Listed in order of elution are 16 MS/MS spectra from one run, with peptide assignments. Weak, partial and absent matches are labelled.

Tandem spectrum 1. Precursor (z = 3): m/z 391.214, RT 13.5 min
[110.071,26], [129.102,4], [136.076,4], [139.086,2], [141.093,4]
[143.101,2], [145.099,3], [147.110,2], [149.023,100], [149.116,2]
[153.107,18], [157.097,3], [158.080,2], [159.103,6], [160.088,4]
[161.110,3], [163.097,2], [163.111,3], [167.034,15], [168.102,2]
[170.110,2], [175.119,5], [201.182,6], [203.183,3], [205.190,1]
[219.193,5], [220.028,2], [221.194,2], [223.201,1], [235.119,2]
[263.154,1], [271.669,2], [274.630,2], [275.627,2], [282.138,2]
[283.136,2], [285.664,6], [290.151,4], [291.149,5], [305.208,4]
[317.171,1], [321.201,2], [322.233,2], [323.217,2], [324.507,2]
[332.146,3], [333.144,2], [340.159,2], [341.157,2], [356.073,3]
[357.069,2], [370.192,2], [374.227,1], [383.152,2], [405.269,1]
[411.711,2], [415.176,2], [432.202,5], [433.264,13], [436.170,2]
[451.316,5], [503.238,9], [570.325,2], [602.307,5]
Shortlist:
* [iTRAQ8plex]-QHVAPC[Carbamidomethyl]R - highly likely, 95%
Residues whose order the peaks leave open: P5-C6
Fragment matches: H immonium (110.071) | y1 (175.119) | b2(2+) (285.664) | y6(2+) (370.192) | a1 (405.269) | y3-NH3 (415.176) | y3 (432.202) | b1 (433.264) | y4 (503.238) | b2 (570.325) | y5 (602.307)

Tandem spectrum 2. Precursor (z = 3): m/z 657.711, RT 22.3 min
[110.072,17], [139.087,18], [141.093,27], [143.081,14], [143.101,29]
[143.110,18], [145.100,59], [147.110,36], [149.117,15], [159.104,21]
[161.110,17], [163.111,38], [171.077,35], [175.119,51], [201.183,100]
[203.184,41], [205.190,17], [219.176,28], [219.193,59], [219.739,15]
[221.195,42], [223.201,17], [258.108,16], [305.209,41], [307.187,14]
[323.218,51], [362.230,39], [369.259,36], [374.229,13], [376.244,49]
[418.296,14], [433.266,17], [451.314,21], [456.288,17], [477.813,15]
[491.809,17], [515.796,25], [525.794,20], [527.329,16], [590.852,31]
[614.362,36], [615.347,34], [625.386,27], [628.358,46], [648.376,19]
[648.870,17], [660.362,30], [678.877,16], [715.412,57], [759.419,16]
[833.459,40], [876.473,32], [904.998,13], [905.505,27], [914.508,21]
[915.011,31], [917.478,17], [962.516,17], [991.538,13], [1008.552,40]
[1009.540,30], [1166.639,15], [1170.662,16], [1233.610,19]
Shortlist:
* [iTRAQ8plex]-K[iTRAQ8plex]SSAASDTPTGIAR isolated at M+1 - almost certain, 99%
Residues whose order the peaks leave open: S6-D7, P9-A13
Fragment matches: y1 (175.119) | b1(2+) (369.259) | b3(2+) (456.288) | b4(2+) (491.809) | b5(2+) (527.329) | y6 (614.362) | b7(2+) (628.358) | b8(2+) (678.877) | y7 (715.412) | y9 (917.478) | y13 (1233.610)

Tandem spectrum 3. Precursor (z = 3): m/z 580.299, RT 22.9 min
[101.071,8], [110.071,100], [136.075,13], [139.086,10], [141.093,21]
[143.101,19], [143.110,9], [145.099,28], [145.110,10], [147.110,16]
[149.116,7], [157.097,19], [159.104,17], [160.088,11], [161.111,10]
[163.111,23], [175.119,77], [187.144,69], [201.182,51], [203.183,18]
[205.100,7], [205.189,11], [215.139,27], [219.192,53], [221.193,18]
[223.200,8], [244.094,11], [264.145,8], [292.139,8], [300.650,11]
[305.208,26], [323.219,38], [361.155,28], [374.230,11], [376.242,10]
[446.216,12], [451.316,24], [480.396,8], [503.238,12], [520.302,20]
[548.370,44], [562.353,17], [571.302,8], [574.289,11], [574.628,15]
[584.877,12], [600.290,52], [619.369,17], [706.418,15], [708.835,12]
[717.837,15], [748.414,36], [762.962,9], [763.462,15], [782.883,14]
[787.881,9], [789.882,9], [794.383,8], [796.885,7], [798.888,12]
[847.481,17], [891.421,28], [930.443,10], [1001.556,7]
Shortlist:
* [iTRAQ8plex]-SQVEVPGHPPC[Carbamidomethyl]AR isolated at M+1 - highly likely, 90%
Residues whose order the peaks leave open: S1-Q2, P6-G7, P10-A12
Fragment matches: Q immonium (101.071) | H immonium (110.071) | y1 (175.119) | y5-NH3(2+) (292.139) | y5(2+) (300.650) | y8(2+) (446.216) | y4 (503.238) | b2 (520.302) | y5 (600.290) | b3 (619.369) | b4 (748.414) | b5 (847.481) | y8 (891.421) | b7 (1001.556)

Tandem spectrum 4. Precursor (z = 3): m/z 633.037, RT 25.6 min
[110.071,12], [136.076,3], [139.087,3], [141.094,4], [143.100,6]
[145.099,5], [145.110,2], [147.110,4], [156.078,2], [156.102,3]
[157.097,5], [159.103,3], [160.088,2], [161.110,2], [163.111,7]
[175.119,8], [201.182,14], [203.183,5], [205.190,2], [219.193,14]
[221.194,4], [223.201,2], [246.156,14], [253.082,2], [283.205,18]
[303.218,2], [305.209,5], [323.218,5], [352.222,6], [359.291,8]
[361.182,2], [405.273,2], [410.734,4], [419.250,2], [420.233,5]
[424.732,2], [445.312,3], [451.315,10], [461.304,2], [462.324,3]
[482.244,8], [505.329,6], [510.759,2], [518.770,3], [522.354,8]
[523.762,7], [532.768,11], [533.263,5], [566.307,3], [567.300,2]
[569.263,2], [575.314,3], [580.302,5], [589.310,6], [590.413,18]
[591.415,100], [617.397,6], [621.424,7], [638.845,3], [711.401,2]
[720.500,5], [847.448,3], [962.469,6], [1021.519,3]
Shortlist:
* YK[iTRAQ8plex]DHDTIVVAK[iTRAQ8plex] - almost certain, 99%
Residues whose order the peaks leave open: Y1-D3
Fragment matches: H immonium (110.071) | Y immonium (136.076) | b4(2+) (424.732) | y1 (451.315) | b5(2+) (482.244) | y2-NH3 (505.329) | y2 (522.354) | b6-H2O(2+) (523.762) | b6(2+) (532.768) | b7-H2O(2+) (580.302) | b7(2+) (589.310) | y3 (621.424) | b8(2+) (638.845) | b3 (711.401)

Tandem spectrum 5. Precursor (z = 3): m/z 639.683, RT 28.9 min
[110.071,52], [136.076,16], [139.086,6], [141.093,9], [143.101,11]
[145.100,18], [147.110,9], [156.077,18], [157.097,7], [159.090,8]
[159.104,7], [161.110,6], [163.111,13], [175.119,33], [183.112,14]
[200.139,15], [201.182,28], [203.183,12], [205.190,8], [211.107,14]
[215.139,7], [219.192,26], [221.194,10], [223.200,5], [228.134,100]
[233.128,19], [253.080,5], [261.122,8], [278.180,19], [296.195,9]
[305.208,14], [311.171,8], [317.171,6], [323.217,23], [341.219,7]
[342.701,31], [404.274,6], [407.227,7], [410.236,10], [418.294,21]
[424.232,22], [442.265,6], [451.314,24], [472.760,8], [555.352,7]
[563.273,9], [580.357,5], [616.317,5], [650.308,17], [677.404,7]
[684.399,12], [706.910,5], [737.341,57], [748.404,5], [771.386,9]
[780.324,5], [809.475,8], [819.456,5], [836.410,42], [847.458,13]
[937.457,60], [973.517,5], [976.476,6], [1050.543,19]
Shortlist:
* [iTRAQ8plex]-IHEYPYAGTEK[iTRAQ8plex] isolated at M+1 - almost certain, 99%
Residues whose order the peaks leave open: Y6-T9
Fragment matches: H immonium (110.071) | Y immonium (136.076) | b2(2+) (278.180) | intact tag (305.208) | b3(2+) (342.701) | b1 (418.294) | b4(2+) (424.232) | y1 (451.314) | b5(2+) (472.760) | b2 (555.352) | y2 (580.357) | b3 (684.399) | b4 (847.458)

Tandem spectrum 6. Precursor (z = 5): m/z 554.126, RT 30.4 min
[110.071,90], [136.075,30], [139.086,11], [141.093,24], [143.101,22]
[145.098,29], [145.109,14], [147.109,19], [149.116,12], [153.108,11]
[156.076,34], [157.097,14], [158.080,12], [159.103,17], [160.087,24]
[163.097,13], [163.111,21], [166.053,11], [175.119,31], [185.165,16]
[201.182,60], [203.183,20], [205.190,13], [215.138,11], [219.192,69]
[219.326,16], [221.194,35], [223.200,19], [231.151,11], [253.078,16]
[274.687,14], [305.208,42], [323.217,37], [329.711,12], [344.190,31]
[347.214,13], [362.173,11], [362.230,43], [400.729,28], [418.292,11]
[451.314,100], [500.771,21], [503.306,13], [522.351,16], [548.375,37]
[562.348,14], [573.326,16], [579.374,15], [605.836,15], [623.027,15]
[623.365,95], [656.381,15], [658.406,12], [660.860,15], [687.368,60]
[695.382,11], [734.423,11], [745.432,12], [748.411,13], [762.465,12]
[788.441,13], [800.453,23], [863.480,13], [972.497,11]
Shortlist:
* [iTRAQ8plex]-GPNNLVPQK[iTRAQ8plex]PLHEDAPK[iTRAQ8plex] - almost certain, 99%
Residues whose order the peaks leave open: P2-N3, P7-K9, P10-L11, D14-A15
Fragment matches: H immonium (110.071) | y2(2+) (274.687) | intact tag (305.208) | b1 (362.230) | y1 (451.314) | y6(2+) (500.771) | y2 (548.375) | b3 (573.326) | y8(2+) (605.836) | y11(3+) (623.365) | y12(3+) (656.381) | b4 (687.368) | y4 (734.423) | b5 (800.453) | y5 (863.480)

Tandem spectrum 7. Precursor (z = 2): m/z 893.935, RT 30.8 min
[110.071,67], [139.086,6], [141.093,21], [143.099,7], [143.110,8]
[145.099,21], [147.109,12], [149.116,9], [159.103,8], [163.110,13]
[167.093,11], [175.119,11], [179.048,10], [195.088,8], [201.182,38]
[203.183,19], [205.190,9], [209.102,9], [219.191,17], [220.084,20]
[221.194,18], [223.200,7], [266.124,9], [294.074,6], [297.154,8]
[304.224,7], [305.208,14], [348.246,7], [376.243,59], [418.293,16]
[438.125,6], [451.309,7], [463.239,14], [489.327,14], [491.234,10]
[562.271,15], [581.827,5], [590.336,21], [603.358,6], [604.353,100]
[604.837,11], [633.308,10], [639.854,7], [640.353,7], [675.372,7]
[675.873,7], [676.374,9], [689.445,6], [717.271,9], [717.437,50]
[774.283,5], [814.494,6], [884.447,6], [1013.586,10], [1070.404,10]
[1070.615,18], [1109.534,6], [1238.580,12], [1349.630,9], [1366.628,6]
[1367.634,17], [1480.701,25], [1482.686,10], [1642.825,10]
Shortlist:
* [iTRAQ8plex]-AIDIPAQGHAASGDC[Carbamidomethyl] - almost certain, 99%
Residues whose order the peaks leave open: A6-Q7, H9-A10, S12-G13
Fragment matches: H immonium (110.071) | y1 (179.048) | internal GHA (266.124) | y2 (294.074) | internal PAQ (297.154) | intact tag (305.208) | a1 (348.246) | b1 (376.243) | y4 (438.125) | b2 (489.327) | internal PAQGH (491.234) | internal PAQGHA (562.271) | b3 (604.353) | b10(2+) (639.854) | b10(2+)+i (640.353) | b11(2+) (675.372) | b11(2+)+i (675.873) | b11(2+)+2i (676.374) | a4 (689.445) | y7 (717.271) | b4 (717.437) | y8 (774.283) | b5 (814.494) | b7 (1013.586) | y11 (1070.404) | b8 (1070.615)

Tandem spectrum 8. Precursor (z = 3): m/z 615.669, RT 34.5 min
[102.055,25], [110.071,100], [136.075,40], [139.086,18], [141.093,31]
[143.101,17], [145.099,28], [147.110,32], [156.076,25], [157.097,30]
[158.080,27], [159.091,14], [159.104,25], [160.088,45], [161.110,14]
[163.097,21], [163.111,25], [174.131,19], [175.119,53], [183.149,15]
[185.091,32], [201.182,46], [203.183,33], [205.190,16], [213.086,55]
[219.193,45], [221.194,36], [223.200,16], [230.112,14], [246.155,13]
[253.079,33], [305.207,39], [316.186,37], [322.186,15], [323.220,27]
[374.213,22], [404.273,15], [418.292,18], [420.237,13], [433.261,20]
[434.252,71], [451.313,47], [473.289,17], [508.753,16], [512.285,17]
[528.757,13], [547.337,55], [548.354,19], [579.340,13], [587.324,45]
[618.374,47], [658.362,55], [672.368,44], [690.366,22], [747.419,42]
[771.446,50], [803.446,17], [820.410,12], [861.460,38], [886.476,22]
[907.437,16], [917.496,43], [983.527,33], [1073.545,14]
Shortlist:
* [iTRAQ8plex]-ELAENPDLANVQAR isolated at M+1 - almost certain, 99%
Residues whose order the peaks leave open: N10-V11
Fragment matches: E immonium (102.055) | y1 (175.119) | y2 (246.155) | y3 (374.213) | b1 (434.252) | b2 (547.337) | y5 (587.324) | b3 (618.374) | y6 (658.362) | b4 (747.419) | y7 (771.446) | b5 (861.460) | y8 (886.476) | y9 (983.527) | b7 (1073.545)

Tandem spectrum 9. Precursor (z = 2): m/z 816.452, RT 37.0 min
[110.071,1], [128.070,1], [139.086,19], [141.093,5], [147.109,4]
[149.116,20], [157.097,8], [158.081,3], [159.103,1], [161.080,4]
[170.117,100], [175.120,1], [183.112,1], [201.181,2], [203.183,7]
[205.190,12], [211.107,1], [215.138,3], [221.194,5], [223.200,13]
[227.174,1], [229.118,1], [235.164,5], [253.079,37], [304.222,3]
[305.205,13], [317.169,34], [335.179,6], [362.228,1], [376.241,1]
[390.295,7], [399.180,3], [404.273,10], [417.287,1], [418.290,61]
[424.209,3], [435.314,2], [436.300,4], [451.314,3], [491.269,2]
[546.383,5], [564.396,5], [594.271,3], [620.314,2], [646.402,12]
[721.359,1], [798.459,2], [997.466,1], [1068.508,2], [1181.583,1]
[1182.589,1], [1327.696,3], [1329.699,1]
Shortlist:
* [iTRAQ8plex]-GEETFEALK[iTRAQ8plex] - highly likely, 90%
Residues whose order the peaks leave open: F5-E6
Fragment matches: b1 (362.228) | y1 (451.314) | b2 (491.269) | y2-H2O (546.383) | y2 (564.396) | b3 (620.314) | b4 (721.359) | b6 (997.466) | b7 (1068.508) | b8 (1181.583) | b8+i (1182.589)

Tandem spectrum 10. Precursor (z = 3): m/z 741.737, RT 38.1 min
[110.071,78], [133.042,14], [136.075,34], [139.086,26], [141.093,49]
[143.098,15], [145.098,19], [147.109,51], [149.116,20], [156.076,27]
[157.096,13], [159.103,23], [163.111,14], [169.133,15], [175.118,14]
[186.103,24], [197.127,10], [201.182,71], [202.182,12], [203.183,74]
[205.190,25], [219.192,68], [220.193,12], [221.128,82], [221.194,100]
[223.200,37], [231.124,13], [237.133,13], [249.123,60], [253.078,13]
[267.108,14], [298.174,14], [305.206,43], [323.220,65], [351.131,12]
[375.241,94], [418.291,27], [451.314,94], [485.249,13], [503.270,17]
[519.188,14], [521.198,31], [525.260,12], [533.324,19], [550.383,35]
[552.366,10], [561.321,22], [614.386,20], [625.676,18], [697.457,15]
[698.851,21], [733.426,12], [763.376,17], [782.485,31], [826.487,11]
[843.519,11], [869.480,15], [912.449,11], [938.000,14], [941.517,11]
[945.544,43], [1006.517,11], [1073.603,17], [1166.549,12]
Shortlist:
* [iTRAQ8plex]-TFVHESIYDEFVK[iTRAQ8plex] isolated at M+1 - more likely than not, 70%
Fragment matches: H immonium (110.071) | Y immonium (136.075) | y1 (451.314) | b6(2+) (503.270) | y2 (550.383) | y3 (697.457) | b9(2+) (698.851) | b10(2+) (763.376) | y4 (826.487) | y5 (941.517)

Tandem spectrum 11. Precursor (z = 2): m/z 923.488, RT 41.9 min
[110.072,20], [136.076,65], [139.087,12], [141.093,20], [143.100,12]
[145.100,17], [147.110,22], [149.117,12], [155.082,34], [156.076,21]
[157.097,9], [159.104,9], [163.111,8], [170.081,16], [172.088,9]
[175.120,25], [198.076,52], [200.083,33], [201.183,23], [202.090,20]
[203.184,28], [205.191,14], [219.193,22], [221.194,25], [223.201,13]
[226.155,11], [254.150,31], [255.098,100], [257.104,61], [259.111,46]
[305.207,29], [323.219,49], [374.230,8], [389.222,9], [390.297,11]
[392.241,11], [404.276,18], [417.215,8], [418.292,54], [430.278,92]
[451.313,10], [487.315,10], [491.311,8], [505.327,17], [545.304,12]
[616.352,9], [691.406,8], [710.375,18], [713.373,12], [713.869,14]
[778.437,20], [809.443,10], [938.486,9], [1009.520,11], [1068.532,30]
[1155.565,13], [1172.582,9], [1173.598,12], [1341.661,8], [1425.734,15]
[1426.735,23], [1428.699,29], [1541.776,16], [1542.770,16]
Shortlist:
* [iTRAQ8plex]-ISWSPPEEAN[Deamidated]GVVR - almost certain, 99%
Residues whose order the peaks leave open: P5-E8, G11-V13
Fragment matches: y1 (175.120) | a1 (390.297) | b1 (418.292) | y4 (430.278) | b2-H2O (487.315) | b2 (505.327) | y5 (545.304) | y6 (616.352) | b3 (691.406) | b4 (778.437) | y10 (1068.532) | y11 (1155.565) | y12 (1341.661) | y13 (1428.699)

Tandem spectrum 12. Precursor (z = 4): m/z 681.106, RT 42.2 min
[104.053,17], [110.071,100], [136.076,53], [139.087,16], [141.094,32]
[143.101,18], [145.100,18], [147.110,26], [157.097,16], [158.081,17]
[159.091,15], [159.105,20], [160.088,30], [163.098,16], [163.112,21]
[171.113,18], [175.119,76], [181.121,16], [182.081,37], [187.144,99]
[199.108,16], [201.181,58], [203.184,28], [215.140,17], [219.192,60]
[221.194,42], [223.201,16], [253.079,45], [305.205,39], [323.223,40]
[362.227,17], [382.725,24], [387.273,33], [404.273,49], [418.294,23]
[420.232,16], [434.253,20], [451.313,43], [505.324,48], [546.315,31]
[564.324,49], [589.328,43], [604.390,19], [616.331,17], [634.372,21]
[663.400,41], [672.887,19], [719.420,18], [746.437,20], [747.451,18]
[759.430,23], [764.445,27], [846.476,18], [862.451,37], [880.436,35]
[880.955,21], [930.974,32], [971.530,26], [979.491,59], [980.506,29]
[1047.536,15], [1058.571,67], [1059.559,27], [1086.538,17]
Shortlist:
* [iTRAQ8plex]-GTTVTPTGWGRPSDSASGISDVLR - highly likely, 90%
Residues whose order the peaks leave open: G8-A16, G18-I19, S20-D21, V22-L23
Fragment matches: W immonium (159.091) | y1 (175.119) | b1 (362.227) | y3 (387.273) | b3-H2O (546.315) | b3 (564.324) | y5 (589.328) | b4 (663.400) | b5-H2O (746.437) | y7 (759.430) | b5 (764.445) | y8 (846.476) | y17(2+) (880.436) | y18(2+) (930.974) | y19(2+) (979.491)

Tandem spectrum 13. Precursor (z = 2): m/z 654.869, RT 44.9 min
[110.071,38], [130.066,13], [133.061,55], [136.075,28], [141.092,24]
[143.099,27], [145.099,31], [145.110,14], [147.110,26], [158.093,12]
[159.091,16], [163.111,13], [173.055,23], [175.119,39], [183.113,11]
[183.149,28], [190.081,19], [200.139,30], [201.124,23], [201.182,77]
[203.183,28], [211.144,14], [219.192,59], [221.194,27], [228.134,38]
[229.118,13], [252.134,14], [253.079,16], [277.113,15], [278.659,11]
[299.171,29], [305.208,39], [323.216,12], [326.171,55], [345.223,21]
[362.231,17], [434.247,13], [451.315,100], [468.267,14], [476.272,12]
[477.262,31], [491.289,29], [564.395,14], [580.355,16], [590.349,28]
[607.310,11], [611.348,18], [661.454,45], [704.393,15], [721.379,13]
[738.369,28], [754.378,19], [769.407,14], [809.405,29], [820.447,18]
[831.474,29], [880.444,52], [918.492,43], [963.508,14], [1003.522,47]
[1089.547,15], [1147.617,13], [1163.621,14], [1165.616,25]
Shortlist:
* [iTRAQ8plex]-GDLMLEIGR isolated at M+1 - about even, 60%
Fragment matches: y1-NH3 (158.093) | y1 (175.119) | y3 (345.223) | b1 (362.231) | b2 (477.262) | b3 (590.349) | b4 (721.379) | y7 (831.474) | b6 (963.508)

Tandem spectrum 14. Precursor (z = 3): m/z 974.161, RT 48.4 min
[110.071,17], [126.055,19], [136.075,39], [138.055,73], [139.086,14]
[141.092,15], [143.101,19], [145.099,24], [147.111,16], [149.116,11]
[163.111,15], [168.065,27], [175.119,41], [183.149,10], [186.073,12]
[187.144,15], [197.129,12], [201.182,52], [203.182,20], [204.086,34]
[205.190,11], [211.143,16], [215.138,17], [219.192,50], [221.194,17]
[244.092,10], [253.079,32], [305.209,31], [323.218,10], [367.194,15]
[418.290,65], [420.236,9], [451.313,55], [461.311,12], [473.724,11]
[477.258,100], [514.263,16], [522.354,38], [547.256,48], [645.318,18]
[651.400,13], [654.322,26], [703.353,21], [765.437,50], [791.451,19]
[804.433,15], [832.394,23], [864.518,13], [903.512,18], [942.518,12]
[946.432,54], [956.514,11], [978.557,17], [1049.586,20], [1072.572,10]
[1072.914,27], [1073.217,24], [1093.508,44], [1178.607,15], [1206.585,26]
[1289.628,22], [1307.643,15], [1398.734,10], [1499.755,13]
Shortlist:
* [iTRAQ8plex]-GDPEENFITITGYEANVNEAK[iTRAQ8plex] isolated at M+1 - almost certain, 99%
Residues whose order the peaks leave open: G1-D2, P3-E4, G12-E14
Fragment matches: Y immonium (136.075) | y1 (451.313) | b2 (477.258) | y2 (522.354) | y3 (651.400) | b4 (703.353) | y4 (765.437) | b5 (832.394) | y5 (864.518) | b6 (946.432) | y6 (978.557) | y7 (1049.586) | b7 (1093.508) | b8 (1206.585) | b9-H2O (1289.628) | b9 (1307.643) | y10 (1398.734) | y11 (1499.755)

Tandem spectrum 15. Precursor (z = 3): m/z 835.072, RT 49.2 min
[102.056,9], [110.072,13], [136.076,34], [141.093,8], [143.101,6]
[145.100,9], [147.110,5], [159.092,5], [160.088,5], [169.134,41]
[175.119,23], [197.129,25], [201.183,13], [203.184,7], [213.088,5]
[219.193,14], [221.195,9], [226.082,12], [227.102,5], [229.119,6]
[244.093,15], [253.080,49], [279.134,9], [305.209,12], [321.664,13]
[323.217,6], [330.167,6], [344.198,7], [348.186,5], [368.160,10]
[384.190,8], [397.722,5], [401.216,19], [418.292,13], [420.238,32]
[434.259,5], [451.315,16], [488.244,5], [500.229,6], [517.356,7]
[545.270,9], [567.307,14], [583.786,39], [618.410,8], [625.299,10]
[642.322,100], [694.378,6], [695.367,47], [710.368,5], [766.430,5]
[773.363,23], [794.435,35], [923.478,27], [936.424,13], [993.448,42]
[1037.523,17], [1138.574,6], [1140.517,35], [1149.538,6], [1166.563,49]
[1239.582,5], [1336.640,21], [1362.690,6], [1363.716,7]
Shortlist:
* [iTRAQ8plex]-DFQVENEPVFGYMPGSPER isolated at M+1 - almost certain, 99%
Residues whose order the peaks leave open: P17-E18
Fragment matches: E immonium (102.056) | Y immonium (136.076) | internal PV-CO (169.134) | y1 (175.119) | internal PV (197.129) | internal EN-H2O (226.082) | internal EP (227.102) | internal VE (229.119) | internal EN (244.093) | y6(2+) (321.664) | internal PVF (344.198) | internal FGY (368.160) | y3-NH3 (384.190) | y3 (401.216) | b1 (420.238) | y4 (488.244) | y5 (545.270) | b2 (567.307) | y6-NH3 (625.299) | y6 (642.322) | b3 (695.367) | y7 (773.363) | b4 (794.435) | b5 (923.478) | y8 (936.424) | y9 (993.448) | b6 (1037.523) | a7 (1138.574) | y10 (1140.517) | b7-NH3 (1149.538) | b7 (1166.563) | y11 (1239.582) | y12 (1336.640) | b9 (1362.690)

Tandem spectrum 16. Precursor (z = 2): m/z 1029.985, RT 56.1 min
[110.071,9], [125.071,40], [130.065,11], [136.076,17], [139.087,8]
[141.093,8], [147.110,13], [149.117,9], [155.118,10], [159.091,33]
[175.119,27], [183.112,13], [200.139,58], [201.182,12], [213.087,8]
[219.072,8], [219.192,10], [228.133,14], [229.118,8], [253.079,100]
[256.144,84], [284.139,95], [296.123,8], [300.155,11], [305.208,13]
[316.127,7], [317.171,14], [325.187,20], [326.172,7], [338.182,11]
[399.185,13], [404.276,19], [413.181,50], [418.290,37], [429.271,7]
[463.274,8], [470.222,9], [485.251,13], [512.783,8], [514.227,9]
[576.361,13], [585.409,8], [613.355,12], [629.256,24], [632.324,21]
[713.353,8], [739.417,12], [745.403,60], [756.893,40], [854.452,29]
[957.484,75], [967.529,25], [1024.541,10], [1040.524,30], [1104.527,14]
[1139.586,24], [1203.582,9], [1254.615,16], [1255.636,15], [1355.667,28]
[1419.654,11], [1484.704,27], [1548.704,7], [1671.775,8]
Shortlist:
* NLPWETDVM[Oxidation]PDLFFYR - almost certain, 99%
Residues whose order the peaks leave open: N1-L2, T6-D7, P10-D11
Fragment matches: Y immonium (136.076) | W immonium (159.091) | y1 (175.119) | a2 (200.139) | b2 (228.133) | b3 (325.187) | internal PDL (326.172) | y2 (338.182) | internal PWE (413.181) | y3 (485.251) | internal PWET (514.227) | internal PWETD (629.256) | y4 (632.324) | y5 (745.403) | y7 (957.484) | y8-CH4SO (1040.524) | y8 (1104.527) | y9-CH4SO (1139.586) | y9 (1203.582) | y10-CH4SO (1254.615) | y11-CH4SO (1355.667) | y11 (1419.654) | y12-CH4SO (1484.704) | y12 (1548.704)

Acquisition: Sampled organism(s): Penaeus vannamei. Cleavage enzyme: trypsin. Acquisition was done on Q Exactive HF.